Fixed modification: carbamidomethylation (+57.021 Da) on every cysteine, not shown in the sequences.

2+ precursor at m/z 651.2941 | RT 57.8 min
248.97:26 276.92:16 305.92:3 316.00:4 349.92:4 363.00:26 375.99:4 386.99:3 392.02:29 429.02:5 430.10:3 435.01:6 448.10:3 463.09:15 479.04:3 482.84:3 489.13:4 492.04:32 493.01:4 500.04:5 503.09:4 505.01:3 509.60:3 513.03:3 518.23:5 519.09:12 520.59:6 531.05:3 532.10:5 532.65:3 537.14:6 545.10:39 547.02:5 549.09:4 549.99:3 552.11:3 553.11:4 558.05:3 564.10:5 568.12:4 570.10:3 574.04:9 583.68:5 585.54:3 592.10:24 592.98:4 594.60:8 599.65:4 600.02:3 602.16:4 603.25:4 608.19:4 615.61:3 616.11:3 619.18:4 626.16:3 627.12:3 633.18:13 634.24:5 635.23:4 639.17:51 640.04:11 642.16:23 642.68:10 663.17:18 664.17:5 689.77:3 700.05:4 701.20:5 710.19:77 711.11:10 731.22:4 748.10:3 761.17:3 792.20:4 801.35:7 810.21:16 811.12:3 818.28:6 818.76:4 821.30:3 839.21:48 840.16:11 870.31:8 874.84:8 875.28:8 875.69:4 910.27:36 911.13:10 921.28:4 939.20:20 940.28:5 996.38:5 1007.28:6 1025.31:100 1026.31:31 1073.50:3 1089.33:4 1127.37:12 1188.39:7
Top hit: LYDAEAFEGMR - 0.99
Elemental formula: C57H84N14O19S
Matched intensity: 70%
Bond coverage: 10 of 10
Observed mass: 1300.574 Da
Stretches of unproven order: none
Fragment matches:
* 305.92 = y2
* 363.00 = y3
* 492.04 = y4
* 639.17 = y5
* 710.19 = y6
* 839.21 = y7
* 910.27 = y8
* 1025.31 = y9
* 1188.39 = y10
* 594.60 = y10²⁺
* 276.92 = b2
* 392.02 = b3
* 463.09 = b4
* 592.10 = b5
* 663.17 = b6
* 810.21 = b7
* 939.20 = b8
* 996.38 = b9
* 1127.37 = b10
* 821.30 = y7-H2O
* 1007.28 = y9-H2O
* 574.04 = b5-H2O
* 792.20 = b7-H2O
* 921.28 = b8-H2O
* 248.97 = a2
* 435.01 = a4
* 642.16 = prec-H2O²⁺
* 493.01 = y4 13C
* 592.98 = b5 13C
* 640.04 = y5 13C
* 664.17 = b6 13C
* 711.11 = y6 13C
* 811.12 = b7 13C
* 840.16 = y7 13C
* 911.13 = y8 13C
* 940.28 = b8 13C
* 1026.31 = y9 13C

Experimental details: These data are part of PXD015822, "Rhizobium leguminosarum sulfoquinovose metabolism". Source species: Rhizobium cf. leguminosarum. The study examines how Rhizobium leguminosarum metabolises sulfoquinovose by comparing whole-cell proteomes of cultures grown with and without sulfoquinovose. Five biological replicates per growth condition were analysed by label-free quantification. Sample details: material: whole cell lysate; treatment: sulfoquinovose. The digestion used trypsin. Acquisition details: instrument LTQ Orbitrap Elite, fragmentation CID. Fragments were measured at unit resolution, so match them within 0.5 m/z.